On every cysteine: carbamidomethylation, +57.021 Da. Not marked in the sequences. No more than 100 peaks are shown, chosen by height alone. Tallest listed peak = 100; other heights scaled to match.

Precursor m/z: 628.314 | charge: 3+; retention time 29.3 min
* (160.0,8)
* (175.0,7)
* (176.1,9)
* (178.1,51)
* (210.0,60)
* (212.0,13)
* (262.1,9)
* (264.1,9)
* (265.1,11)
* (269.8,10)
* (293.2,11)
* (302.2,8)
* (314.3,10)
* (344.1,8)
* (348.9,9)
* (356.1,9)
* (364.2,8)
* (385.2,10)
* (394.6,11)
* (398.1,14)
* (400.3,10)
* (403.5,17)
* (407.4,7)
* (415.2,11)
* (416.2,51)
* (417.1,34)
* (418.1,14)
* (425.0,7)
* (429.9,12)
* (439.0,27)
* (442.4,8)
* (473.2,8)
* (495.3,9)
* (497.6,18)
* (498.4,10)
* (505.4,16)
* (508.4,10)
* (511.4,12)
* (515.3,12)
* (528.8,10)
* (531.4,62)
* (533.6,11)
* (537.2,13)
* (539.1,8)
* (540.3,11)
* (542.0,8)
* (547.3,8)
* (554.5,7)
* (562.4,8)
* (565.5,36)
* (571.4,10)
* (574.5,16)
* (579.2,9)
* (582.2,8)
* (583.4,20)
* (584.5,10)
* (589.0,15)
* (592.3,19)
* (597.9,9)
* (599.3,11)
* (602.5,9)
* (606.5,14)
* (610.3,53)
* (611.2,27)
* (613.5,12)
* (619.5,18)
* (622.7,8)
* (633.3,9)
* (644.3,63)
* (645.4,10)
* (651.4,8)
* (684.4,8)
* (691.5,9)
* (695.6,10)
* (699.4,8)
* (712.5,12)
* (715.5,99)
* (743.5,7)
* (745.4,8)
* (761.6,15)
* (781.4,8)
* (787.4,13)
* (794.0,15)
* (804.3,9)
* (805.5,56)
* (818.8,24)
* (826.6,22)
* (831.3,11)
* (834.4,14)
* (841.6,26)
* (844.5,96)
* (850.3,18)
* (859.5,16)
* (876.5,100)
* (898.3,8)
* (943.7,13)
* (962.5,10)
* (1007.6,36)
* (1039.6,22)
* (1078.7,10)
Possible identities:
#1 GGYKPTSNAYEALDIQR (99%)
PTMs: none
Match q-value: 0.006
Residues the ladder does not order: G1-N8, I15-R17
Matched peaks: 403.5 b8++ | 416.2 y3 | 439.0 b9++ | 531.4 y4 | 622.7 prec-H2O+++ | 644.3 y5 | 645.4 y5 isotope | 715.5 y6 | 787.4 b8-H2O | 805.5 b8 | 844.5 y7 | 876.5 b9 | 1007.6 y8 | 1039.6 b10 | 1078.7 y9

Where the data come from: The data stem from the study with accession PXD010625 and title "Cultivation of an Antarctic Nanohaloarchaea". Cell pellet bead-beaten in RIPA buffer; proteins separated on 3-8% Tris-acetate gel, silver-stained, sliced by size range, reduced, alkylated, trypsin-digested in gel; nanoLC-MS/MS on Orbitrap Fusion Lumos. Conditions of this sample: run type: fraction series; organism: Candidatus Nanohaloarchaeum antarcticus with Halorubrum lacusprofundi (enrichment co-culture); material: cells (whole cell protein extract); extract: SDS-PAGE gel slice, in-gel trypsin digest; fraction: gel slice above 315 kDa. Protein digestion was performed with trypsin. Measured on Orbitrap Fusion Lumos. Low-resolution MS/MS; allow 0.5 m/z on fragment masses.